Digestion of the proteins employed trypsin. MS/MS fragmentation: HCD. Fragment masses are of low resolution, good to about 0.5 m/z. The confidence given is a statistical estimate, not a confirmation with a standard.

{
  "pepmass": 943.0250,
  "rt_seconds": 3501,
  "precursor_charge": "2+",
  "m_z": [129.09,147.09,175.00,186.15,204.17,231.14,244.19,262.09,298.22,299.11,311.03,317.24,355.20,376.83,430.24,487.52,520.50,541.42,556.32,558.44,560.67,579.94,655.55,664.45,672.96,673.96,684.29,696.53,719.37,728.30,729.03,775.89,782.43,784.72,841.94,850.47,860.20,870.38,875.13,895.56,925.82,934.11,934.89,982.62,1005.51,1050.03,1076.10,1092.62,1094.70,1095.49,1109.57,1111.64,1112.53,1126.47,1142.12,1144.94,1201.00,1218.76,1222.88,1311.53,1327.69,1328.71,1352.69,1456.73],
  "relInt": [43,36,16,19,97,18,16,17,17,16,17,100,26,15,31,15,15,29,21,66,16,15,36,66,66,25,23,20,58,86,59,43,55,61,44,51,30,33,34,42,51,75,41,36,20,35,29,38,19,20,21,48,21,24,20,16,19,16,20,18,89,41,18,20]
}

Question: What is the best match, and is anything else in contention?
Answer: LGVLRQDLSETDQLLGK (prob. 99%)

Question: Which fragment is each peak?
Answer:
147.09,y1
204.17,y2
317.24,y3
430.24,y4
558.44,y5
1218.76,y11
782.43,b7
895.56,b8
982.62,b9
1111.64,b10
556.32,b10(2+)
1327.69,b12
664.45,b12(2+)
129.09,y1-18
186.15,y2-18
541.42,y5-17
1094.70,b10-17
355.20,a4
934.11,parent-18(2+)
1112.53,b10 iso1
1328.71,b12 iso1

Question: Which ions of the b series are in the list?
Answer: b7, b8, b9, b10 and b12.